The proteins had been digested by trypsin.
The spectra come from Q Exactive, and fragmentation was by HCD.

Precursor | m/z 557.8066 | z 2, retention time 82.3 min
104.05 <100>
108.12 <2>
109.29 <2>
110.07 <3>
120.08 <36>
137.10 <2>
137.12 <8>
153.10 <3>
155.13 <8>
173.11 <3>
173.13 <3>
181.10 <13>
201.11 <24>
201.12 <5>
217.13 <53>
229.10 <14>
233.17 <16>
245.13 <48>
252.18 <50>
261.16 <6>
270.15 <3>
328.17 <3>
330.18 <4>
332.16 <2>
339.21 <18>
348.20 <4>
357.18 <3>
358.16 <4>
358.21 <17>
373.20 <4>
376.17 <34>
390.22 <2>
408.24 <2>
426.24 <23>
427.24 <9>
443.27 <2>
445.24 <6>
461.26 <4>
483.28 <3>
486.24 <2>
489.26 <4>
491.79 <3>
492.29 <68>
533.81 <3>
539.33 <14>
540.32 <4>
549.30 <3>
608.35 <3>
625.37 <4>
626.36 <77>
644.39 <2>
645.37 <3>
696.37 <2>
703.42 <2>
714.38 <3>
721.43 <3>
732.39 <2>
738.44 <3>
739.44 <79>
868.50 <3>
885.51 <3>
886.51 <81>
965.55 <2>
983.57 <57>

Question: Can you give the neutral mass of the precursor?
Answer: Multiplying (m/z − 1.00728) by 2 gives a neutral mass of 1113.599 Da.

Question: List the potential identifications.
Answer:
1. MPFLSISSPK[Label:13C(6)15N(2)], 99%

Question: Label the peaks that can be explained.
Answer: 155.13 (y(1)+); 252.18 (y(2)+); 339.21 (y(3)+); 426.24 (y(4)+); 539.33 (y(5)+); 626.36 (y(6)+); 739.44 (y(7)+); 886.51 (y(8)+); 983.57 (y(9)+); 492.29 (y(9)++); 229.10 (b(2)+); 376.17 (b(3)+); 489.26 (b(4)+); 137.12 (y(1)-H2O+); 408.24 (y(4)-H2O+); 261.16 (y(5)-H2O++); 608.35 (y(6)-H2O+); 721.43 (y(7)-H2O+); 868.50 (y(8)-H2O+); 965.55 (y(9)-H2O+); 483.28 (y(9)-H2O++); 358.16 (b(3)-H2O+); 201.11 (a(2)+); 461.26 (a(4)+); 549.30 (parent-NH3++); 173.13 (int(LS-CO)); 201.12 (int(LS)); 217.13 (int(PF-CO)); 245.13 (int(PF)); 330.18 (int(FLS-H2O)); 348.20 (int(FLS)); 358.21 (int(PFL)); 445.24 (int(PFLS)); 104.05 (immonium M); 120.08 (immonium F)

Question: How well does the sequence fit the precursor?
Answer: +0.3 ppm, based on a calculated m/z of 557.8065.